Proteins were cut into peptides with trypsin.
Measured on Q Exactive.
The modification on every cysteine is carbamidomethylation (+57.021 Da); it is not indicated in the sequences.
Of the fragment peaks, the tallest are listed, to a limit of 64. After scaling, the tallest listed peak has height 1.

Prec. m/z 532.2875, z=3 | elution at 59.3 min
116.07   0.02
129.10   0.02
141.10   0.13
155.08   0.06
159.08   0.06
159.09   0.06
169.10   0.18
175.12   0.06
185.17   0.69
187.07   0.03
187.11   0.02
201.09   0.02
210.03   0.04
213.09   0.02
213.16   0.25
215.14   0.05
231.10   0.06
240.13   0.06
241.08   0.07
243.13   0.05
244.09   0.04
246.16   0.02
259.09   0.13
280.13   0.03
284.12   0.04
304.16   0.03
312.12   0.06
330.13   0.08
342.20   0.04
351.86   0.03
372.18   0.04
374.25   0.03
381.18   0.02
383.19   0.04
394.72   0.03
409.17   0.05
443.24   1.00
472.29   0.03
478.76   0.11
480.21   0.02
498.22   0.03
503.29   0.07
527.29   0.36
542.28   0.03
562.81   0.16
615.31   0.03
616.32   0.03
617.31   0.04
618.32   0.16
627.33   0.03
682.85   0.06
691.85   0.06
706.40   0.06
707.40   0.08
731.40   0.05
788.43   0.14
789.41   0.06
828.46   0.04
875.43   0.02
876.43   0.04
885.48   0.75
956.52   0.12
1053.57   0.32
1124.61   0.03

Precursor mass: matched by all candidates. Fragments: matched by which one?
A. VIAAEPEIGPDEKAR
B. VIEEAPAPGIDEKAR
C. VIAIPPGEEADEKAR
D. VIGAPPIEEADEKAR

B

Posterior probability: 99%
Explained peaks:
- 175.12: y1
- 246.16: y2
- 374.25: y3
- 503.29: y4
- 618.32: y5
- 731.40: y6
- 788.43: y7
- 394.72: y7^2
- 885.48: y8
- 443.24: y8^2
- 956.52: y9
- 478.76: y9^2
- 1053.57: y10
- 527.29: y10^2
- 1124.61: y11
- 562.81: y11^2
- 627.33: y12^2
- 691.85: y13^2
- 213.16: b2
- 342.20: b3
- 542.28: b5
- 682.85: y13-H2O^2
- 789.41: b8-H2O
- 185.17: a2
- 141.10: internal AP-CO
- 155.08: internal PG
- 169.10: internal AP
- 201.09: internal EA
- 215.14: internal IE-CO
- 231.10: internal EE-CO
- 240.13: internal APA
- 241.08: internal EE-H2O
- 243.13: internal IE
- 259.09: internal EE
- 312.12: internal EEA-H2O
- 330.13: internal EEA
- 372.18: internal IEE
- 383.19: internal PGID